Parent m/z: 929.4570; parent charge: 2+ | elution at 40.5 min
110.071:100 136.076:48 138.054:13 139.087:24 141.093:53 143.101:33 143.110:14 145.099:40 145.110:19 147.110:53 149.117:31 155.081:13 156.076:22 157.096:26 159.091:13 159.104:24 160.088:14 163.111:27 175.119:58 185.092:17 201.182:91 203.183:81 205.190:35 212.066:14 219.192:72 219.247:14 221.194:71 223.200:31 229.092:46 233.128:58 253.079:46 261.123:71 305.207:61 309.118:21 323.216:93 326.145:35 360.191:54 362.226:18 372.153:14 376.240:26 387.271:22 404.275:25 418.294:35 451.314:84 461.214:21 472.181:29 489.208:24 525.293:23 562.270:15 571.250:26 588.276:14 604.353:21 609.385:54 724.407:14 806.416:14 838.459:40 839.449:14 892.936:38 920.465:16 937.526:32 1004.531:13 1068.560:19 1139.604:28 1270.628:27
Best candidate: NNPYVMAMVNDGTK[+304.2054] (prob. 99%)
Bond coverage: 11 of 13; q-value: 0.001; Residues the ladder does not order: G12-T13
Annotation:
m/z 136.076: Y immonium
m/z 212.066: b2-NH3+
m/z 229.092: b2+
m/z 309.118: b3-NH3+
m/z 326.145: b3+
m/z 360.191: internal-PYV
m/z 451.314: y1+
m/z 461.214: a4+
m/z 472.181: b4-NH3+
m/z 489.208: b4+
m/z 562.270: internal-PYVMA
m/z 571.250: b5-NH3+
m/z 588.276: b5+
m/z 609.385: y3+
m/z 724.407: y4+
m/z 806.416: y12-H2O++
m/z 838.459: y5+
m/z 920.465: precursor-H2O++
m/z 937.526: y6+
m/z 1068.560: y7+
m/z 1139.604: y8+
m/z 1270.628: y9+

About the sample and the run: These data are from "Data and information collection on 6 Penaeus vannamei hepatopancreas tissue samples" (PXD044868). Sample from Penaeus vannamei. Digest: trypsin. Data were collected on Q Exactive HF.